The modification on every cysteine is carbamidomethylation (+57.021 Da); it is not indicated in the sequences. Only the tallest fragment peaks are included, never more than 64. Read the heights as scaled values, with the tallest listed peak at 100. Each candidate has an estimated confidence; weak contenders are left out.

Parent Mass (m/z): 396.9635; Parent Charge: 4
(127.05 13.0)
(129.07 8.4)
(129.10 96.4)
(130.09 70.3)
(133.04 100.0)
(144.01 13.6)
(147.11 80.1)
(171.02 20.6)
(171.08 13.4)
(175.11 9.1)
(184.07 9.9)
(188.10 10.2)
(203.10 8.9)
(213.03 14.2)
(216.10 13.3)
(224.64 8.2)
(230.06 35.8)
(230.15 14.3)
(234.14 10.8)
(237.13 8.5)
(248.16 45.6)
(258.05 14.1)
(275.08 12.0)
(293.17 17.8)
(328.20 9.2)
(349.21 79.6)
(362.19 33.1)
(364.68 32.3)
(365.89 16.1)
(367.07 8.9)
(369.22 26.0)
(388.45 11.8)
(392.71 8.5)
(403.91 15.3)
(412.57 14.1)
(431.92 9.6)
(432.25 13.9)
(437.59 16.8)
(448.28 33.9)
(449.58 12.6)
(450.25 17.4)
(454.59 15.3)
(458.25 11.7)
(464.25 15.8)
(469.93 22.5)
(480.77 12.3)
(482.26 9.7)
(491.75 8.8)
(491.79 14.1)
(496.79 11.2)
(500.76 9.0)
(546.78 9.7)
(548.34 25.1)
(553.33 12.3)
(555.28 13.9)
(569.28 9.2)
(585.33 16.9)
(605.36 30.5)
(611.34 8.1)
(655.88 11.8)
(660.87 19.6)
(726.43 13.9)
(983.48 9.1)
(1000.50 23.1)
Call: CNTNIRLQHVTTK
P(correct): 0.99
Elemental formula: C65H113N23O21S; Calculated mass: 1583.8202 Da; Intensity explained: 63%; Backbone bonds with an ion: 9 of 12; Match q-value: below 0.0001; Taxon: Trichoplusia ni; Order not shown by the fragments: C1-N2, R6-Q8
Fragment annotation:
* 147.11 = y1
* 248.16 = y2
* 349.21 = y3
* 175.11 = y3++
* 448.28 = y4
* 224.64 = y4++
* 585.33 = y5
* 293.17 = y5++
* 491.79 = y8++
* 328.20 = y8+++
* 548.34 = y9++
* 365.89 = y9+++
* 605.36 = y10++
* 403.91 = y10+++
* 655.88 = y11++
* 437.59 = y11+++
* 275.08 = b2
* 1000.50 = b8
* 500.76 = b8++
* 569.28 = b9++
* 129.10 = y1-H2O
* 130.09 = y1-NH3
* 230.15 = y2-H2O
* 258.05 = b2-NH3
* 983.48 = b8-NH3
* 491.75 = b8-H2O++
* 133.04 = a1
* 392.71 = prec-NH3++++
* 188.10 = internal NT-CO
* 203.10 = internal TT
* 216.10 = internal NT
* 237.13 = internal HV

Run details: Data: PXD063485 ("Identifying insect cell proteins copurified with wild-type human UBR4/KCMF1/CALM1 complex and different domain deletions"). Organism(s): Trichoplusia ni. Sample conditions: strain: High Five cells; material: purified recombinant human UBR4/KCMF1/CALM1 complex with copurified insect proteins; extract: HisTrap affinity and size-exclusion purification. Protein digestion was performed with trypsin. Instrument used: Orbitrap Exploris 480. Fragmentation used: HCD.